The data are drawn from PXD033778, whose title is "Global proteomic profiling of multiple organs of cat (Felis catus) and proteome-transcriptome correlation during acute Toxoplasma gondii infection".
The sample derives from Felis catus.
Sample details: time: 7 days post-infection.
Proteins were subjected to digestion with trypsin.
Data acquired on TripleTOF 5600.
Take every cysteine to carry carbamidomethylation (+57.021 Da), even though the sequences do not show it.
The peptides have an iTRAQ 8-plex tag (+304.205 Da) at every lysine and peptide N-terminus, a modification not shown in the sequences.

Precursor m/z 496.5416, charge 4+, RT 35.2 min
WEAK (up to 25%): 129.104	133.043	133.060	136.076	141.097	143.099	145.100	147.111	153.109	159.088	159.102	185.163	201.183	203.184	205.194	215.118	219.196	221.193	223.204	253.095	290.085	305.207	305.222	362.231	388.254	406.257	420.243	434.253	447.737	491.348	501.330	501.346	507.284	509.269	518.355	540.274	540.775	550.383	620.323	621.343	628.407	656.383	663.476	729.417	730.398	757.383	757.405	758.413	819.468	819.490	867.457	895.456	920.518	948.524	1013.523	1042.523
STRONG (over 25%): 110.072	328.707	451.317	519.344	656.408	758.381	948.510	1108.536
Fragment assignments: y1 +K = 451.317, y2 +V = 550.383, y3 +L = 663.476, b1 +T = 406.257, b2 +L = 519.344, b3 +H = 656.408, b3 2+ = 328.707, b4 +Y = 819.468, b5 +E = 948.510, b6 +C = 1108.536, b2-H2O = 501.330, a2 = 491.348, a3 = 628.407, a5 = 920.518, immonium H = 110.072, immonium C(cam) = 133.043, immonium Y = 136.076
Leading candidate: TLHYECIVLVK 99%
Molecular formula: C77[13C]14H151N21[15N]2O23S | Error: -5.6 ppm | Explained intensity: 50% | Bonds covered: 9 of 10 | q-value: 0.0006 | Protein: Nudix hydrolase domain-containing protein (NUDT5, A0ABI7Z1V7) | Taxon: Felis catus